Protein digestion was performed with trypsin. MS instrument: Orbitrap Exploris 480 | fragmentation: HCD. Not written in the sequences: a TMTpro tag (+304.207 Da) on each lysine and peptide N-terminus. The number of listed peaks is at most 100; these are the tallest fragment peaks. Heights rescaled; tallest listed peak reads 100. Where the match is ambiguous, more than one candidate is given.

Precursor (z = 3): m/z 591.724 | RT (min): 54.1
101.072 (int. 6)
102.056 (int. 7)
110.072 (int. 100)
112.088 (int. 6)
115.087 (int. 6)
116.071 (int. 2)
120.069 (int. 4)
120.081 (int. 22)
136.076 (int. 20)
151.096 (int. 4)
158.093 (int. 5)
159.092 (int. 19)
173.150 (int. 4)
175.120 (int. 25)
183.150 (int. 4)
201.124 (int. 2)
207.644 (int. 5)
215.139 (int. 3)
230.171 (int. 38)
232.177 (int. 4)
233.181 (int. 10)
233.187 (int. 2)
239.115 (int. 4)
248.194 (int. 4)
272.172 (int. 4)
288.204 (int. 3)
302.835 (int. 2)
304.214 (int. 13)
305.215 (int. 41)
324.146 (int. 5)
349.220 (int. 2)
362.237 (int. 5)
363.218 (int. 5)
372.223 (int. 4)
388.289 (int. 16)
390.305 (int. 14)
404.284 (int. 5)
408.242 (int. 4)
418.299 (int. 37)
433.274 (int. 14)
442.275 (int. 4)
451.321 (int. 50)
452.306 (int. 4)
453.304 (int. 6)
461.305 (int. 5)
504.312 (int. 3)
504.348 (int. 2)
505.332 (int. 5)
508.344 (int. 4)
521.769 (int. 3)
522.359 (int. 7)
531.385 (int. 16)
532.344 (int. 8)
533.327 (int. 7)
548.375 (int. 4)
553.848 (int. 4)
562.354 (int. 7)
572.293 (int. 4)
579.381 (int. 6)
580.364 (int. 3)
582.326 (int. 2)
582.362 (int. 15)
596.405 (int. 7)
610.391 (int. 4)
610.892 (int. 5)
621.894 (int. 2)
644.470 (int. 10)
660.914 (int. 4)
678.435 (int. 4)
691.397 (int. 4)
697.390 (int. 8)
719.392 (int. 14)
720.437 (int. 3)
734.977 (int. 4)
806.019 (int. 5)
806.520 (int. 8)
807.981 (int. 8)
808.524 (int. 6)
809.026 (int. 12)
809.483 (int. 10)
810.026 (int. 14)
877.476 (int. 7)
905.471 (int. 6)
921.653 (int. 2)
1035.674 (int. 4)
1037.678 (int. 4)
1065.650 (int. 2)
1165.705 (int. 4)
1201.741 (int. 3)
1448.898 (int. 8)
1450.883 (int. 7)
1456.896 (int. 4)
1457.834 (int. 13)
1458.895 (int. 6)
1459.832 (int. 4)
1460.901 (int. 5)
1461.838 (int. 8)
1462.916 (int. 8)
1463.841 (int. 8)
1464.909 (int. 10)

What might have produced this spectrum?
LLLKDMK, probability 0.98

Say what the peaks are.
305.215 → whole tag
390.305 → a1
418.299 → b1
451.321 → y1
531.385 → b2
582.362 → y2
596.405 → b5 2+
621.894 → y5 2+
644.470 → b3
678.435 → y6 2+
697.390 → y3

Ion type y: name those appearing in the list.
y1, y2, y3, y5 and y6.

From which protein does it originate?
Signal peptidase complex subunit 3 (Spcs3, Q6ZWQ7), residues 118 to 124.

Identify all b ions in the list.
b1, b2, b3 and b5.